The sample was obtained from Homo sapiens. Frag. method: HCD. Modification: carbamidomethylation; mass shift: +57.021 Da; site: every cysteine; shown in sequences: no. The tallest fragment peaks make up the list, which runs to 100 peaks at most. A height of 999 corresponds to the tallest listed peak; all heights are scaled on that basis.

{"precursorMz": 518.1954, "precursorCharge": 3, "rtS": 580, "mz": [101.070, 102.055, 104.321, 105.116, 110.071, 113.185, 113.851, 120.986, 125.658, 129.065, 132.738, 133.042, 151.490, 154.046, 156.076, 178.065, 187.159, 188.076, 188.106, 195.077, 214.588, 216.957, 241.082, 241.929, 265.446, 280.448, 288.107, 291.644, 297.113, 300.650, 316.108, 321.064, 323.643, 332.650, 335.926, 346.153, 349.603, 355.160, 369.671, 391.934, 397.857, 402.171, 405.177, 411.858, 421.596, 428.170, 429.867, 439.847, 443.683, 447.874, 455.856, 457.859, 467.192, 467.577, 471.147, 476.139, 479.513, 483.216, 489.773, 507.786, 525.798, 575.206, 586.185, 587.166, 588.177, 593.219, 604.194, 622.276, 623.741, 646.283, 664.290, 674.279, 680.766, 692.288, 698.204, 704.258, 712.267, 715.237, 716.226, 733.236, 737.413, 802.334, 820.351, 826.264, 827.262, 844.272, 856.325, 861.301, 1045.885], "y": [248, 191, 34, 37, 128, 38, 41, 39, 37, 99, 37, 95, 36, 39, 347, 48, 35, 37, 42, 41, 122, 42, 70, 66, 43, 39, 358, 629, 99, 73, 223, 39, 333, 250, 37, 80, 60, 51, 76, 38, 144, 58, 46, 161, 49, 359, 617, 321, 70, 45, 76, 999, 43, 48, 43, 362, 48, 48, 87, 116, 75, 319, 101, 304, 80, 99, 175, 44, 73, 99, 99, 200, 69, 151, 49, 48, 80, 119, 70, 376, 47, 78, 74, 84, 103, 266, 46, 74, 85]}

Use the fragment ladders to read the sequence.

With a charge of 3+, the precursor at m/z 518.1954 amounts to 1551.564 Da as a neutral molecule.

y ions, from the C-terminus, starting at water plus a proton (19.018):
y1 156.076: +137.058 = H
y2 316.108: +160.032 = C(+57.02)
y3 476.139: +160.031 = C(+57.02)
y4 604.194: +128.055 = Q
y5 733.236: +129.042 = E
y6 861.301: +128.065 = Q
The gap from the last y ion to the whole peptide (MH+) is 691.27, which corresponds to an unassigned stretch

Series: b; read from: N-terminus; start: a proton (1.007):
b ion 593.219: +592.212 = an unassigned stretch
b ion 692.288: +99.069 = V
b ion 820.351: +128.063 = Q

Combined: <592.212>VQEQCCH. These steps give only the mass of each gap.

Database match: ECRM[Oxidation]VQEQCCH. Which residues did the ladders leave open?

- EC[Carbamidomethyl]RM[Oxidation]: calculated 592.210, observed 592.212
Whole peptide: calculated 1551.569 Da, measured 1551.564.

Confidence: 99%
Fragment ions: 101.070 (Imm-Q), 102.055 (a1), 110.071 (Imm-H), 133.042 (Imm-C(cam)), 156.076 (y1), 214.588 (b3-18(2+)), 288.107 (b4-18(2+)), 297.113 (b4(2+)), 316.108 (y2), 428.170 (b3-18), 476.139 (y3), 575.206 (b4-18), 586.185 (y4-18), 587.166 (y4-17), 593.219 (b4), 604.194 (y4), 623.741 (y9-17(2+)), 664.290 (a5), 674.279 (b5-18), 692.288 (b5), 712.267 (y10(2+)), 715.237 (y5-18), 733.236 (y5), 802.334 (b6-18), 820.351 (b6), 844.272 (y6-17), 861.301 (y6)